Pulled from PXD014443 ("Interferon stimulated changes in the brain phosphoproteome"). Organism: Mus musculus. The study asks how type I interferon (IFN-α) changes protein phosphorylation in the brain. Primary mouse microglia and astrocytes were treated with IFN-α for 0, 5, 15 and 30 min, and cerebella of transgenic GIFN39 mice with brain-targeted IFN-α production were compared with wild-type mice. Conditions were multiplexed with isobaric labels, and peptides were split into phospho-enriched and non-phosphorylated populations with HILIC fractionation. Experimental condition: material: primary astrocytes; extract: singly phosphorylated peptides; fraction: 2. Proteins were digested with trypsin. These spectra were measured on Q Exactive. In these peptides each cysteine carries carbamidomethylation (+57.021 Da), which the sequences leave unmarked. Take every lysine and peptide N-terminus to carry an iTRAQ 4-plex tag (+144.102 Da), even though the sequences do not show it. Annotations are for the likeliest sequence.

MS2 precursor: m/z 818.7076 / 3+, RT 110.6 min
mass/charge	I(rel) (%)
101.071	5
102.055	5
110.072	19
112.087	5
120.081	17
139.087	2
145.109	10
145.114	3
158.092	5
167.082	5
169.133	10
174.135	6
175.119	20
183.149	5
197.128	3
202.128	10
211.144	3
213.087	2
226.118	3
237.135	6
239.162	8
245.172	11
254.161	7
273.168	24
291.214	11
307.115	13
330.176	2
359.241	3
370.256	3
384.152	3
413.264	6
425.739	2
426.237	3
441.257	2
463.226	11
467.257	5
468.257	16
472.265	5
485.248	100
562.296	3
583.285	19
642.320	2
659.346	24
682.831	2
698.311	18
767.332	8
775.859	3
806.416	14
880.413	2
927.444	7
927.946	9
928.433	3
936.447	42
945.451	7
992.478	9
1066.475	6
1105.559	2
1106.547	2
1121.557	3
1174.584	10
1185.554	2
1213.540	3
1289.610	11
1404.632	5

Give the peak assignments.
175.12 = y1 +R | 463.23 = y4 +SNS | 562.30 = y5 +V | 659.35 = y6 +P | 330.18 = y6^2 | 806.42 = y7 +F | 992.48 = y9 +GE | 1105.56 = y10 +L | 202.13 = b1 +G | 273.17 = b2 +A | 485.25 = b4 +PD | 158.09 = y1-17 | 642.32 = y6-17 | 1174.58 = y11-98 | 1289.61 = y12-98 | 1404.63 = y13-98 | 936.45 = y17-98^2 | 682.83 = b12-98^2 | 775.86 = b14-98^2 | 174.14 = a1 | 245.17 = a2 | 169.13 = int(PV-28) | 197.13 = int(PV) | 213.09 = int(PD) | 254.16 = int(PR) | 468.26 = int(DPRV) | 583.29 = int(PRVDD) | 698.31 = int(PRVDDD) | 102.06 = E immonium | 112.09 = R-17 immonium | 120.08 = F immonium | 145.11 = whole tag

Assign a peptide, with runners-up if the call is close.
GAPDPRVDDDS(+79.97)LGEFPVSNSR
How sure: 99%

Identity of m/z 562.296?
The signal at m/z 562.296 corresponds to y5, namely the last 5 residues (VSNSR), charge 1+.

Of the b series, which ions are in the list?
b1, b2 and b4.

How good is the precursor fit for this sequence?
The theoretical value, m/z 818.7067, yields a relative error of +1.1 ppm.

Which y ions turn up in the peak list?
y1, y4, y5, y6, y7, y9 and y10.